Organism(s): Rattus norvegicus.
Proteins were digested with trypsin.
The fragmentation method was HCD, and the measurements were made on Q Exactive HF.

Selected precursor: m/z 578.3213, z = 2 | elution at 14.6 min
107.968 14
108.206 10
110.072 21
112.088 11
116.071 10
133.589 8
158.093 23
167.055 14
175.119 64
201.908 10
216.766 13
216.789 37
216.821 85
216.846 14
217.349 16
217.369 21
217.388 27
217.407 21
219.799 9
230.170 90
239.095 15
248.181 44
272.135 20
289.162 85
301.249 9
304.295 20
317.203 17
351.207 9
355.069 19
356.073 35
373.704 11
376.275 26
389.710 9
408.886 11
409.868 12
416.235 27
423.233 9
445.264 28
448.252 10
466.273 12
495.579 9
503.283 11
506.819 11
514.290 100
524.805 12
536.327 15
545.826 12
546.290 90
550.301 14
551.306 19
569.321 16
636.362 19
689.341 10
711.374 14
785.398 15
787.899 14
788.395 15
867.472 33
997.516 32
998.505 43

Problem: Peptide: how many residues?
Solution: It contains 8 residues.

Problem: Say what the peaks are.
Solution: y1 +R at 175.119; y2 +N at 289.162; y6 at 711.374; b1 +[+229.1629]-S at 317.203; b2 +Q at 445.264; b6 at 867.472; y1-NH3 at 158.093; y2-NH3 at 272.135; p-H2O++ at 569.321; imm. R-NH3 at 112.088; tag ion at 230.170

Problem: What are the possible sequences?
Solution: {"[+229.1629]-SQPPLDNR": "90%"}

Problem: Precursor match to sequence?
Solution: That is an error of +2.9 ppm, since the calculated m/z is 578.3196.